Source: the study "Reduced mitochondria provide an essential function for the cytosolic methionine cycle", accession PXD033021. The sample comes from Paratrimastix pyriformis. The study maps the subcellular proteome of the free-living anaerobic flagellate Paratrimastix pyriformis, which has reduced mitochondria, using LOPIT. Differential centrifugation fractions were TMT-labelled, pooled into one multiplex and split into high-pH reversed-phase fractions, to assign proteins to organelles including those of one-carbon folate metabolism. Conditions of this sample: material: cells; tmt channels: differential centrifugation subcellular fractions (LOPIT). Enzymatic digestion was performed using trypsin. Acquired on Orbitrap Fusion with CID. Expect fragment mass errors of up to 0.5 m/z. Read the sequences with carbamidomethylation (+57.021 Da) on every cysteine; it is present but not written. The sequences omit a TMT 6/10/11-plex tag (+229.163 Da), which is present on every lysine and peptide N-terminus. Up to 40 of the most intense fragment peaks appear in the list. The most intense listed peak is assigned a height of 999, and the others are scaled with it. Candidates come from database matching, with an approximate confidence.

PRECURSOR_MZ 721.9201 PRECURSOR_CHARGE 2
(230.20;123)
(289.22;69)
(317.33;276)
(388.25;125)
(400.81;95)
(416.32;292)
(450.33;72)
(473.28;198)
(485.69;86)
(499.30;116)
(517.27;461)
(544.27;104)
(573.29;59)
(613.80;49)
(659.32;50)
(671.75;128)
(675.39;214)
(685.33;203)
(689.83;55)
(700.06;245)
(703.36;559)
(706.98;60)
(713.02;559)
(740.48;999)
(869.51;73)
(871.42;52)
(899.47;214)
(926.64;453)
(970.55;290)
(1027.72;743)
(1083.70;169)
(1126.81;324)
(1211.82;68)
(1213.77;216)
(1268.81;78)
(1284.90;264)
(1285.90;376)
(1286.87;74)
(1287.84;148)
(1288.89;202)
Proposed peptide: SVTWPVALQGR
Assignment confidence: 99%
Molecular formula: C63[13C]4H108N17[15N]O17; Calculated mass: 1441.8244 Da; Explained intensity: 73%; Protein: RNA helicase (PAPYR_3459, A0ABQ8UQV3); Position in protein: 193-203; Taxon: Paratrimastix pyriformis; Precursor neutral mass: 1441.826 Da; Cleavage: one end was not made by the enzyme; Order not fixed by the main ion series: P5-V6
Peak assignments: y7+ (740.48) | y9+ (1027.72) | precursor-H2O++ (713.02) | b4+ (703.36) | b3+ (517.27) | y8+ (926.64) | y10+ (1126.81) | b2+ (416.32) | b7+ (970.55) | b1+ (317.33) | b6+ (899.47) | a4+ (675.39) | b4-H2O+ (685.33) | y4+ (473.28) | b8+ (1083.70) | a2+ (388.25) | b3-H2O+ (499.30) | y5+ (544.27) | b10+ (1268.81) | a1+ (289.22) | b9+ (1211.82) | a6+ (871.42)